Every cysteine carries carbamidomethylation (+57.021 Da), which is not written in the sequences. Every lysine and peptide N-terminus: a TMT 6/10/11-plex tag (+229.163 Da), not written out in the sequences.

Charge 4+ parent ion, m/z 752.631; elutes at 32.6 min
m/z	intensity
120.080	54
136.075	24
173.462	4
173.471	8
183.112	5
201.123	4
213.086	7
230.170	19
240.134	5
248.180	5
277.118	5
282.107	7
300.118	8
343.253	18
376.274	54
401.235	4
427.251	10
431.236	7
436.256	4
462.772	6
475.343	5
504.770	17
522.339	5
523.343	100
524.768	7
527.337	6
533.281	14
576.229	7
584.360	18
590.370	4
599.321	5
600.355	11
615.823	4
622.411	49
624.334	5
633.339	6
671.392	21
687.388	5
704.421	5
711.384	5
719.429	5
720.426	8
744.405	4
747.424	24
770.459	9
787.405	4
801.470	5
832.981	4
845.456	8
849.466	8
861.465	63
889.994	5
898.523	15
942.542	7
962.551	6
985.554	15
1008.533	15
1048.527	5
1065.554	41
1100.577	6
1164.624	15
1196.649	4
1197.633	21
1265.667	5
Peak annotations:
| m/z | ion |
|---|---|
| 376.27 | y1 +K |
| 523.34 | y2 +F |
| 622.41 | y3 +V |
| 898.52 | y5 +FE |
| 985.55 | y6 +S |
| 1100.58 | y7 +D |
| 1197.63 | y8 +P |
| 599.32 | y8++ |
| 343.25 | b1 +L |
| 527.34 | b3 +PS |
| 584.36 | b4 +G |
| 747.42 | b5 +Y |
| 861.47 | b6 +N |
| 1008.53 | b7 +F |
| 1065.55 | b8 +G |
| 1164.62 | b9 +V |
| 1265.67 | b10 +T |
| 1048.53 | b8-NH3 |
| 719.43 | a5 |
| 183.11 | int. VT-H2O |
| 201.12 | int. VT |
| 213.09 | int. PD |
| 277.12 | int. FE |
| 282.11 | int. PDS-H2O |
| 300.12 | int. PDS |
| 576.23 | int. PDSFE |
| 120.08 | immonium F |
| 136.08 | immonium Y |
| 230.17 | tag ion |
Possible peptides:
#1 LPSGYNFGVTASSADNPDSFEVFK [near certain]
PTMs: only the fixed ones
Chemical formula: C131[13C]8H205N29[15N]2O43
Calculated mass: 3006.5017 Da
Intensity explained: 72%
Bond coverage: 16 of 23
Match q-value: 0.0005
Protein's organism: Chaetomium thermophilum
Order taken from the database: P2-S3, A11-N16, F20-E21

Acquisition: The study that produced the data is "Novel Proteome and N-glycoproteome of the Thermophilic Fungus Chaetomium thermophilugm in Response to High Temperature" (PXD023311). The analysed material came from Thermochaetoides thermophila. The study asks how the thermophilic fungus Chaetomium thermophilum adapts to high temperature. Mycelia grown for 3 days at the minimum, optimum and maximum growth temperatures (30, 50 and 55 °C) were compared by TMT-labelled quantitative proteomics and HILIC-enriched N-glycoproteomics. Recorded for this sample: strain: CGMCC 3.17990; material: mycelium; medium: CCM medium; time: 3 days growth; temperature: 30, 50 and 55 °C mixed in one TMT set; fraction: 5. Proteolytic enzyme: trypsin. Instrument: Q Exactive Plus; fragmentation: HCD.